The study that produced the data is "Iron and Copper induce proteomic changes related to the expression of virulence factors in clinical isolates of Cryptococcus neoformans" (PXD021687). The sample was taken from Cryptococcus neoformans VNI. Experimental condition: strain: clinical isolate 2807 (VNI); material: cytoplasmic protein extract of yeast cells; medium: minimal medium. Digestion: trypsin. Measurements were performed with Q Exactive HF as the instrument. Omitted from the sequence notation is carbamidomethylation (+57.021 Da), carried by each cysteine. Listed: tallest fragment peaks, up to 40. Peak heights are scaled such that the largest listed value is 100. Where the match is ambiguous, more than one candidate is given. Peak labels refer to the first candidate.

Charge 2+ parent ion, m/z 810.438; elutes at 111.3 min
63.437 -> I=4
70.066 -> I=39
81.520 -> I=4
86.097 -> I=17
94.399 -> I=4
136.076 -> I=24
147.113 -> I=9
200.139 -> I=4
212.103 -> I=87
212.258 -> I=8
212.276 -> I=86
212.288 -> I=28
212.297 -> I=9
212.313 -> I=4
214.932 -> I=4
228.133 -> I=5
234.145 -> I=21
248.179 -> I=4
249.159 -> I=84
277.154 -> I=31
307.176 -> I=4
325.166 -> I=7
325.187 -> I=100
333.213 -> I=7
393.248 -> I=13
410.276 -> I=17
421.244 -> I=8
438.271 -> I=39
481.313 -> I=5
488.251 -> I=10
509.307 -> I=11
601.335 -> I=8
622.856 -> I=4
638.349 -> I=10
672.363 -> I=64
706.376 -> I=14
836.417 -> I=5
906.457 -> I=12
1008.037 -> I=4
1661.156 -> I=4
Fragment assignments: 70.066: imm P; 86.097: imm L/I; 136.076: imm Y; 147.113: y_1; 200.139: internal NL-CO; 212.103: internal PN; 228.133: internal NL; 234.145: y_2; 249.159: a_2; 277.154: b_2; 325.187: internal IPN; 333.213: y_3; 438.271: internal IPNL; 488.251: b_4; 509.307: internal PNLIA; 601.335: b_5; 638.349: internal PNLIAE; 672.363: y_12(2+); 706.376: y_6; 906.457: y_8
Sequence: YIPNLIAEPFEVSK (confidence 99%)
Modified residues: none
Share of listed intensity explained: 73%
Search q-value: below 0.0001
Protein match: Fatty acid synthase subunit beta, fungi type (CNAG_02099, J9VVH4)
Species: Cryptococcus neoformans
Residues whose order the peaks leave open: Y1-I2, P3-N4, A7-E8, P9-E11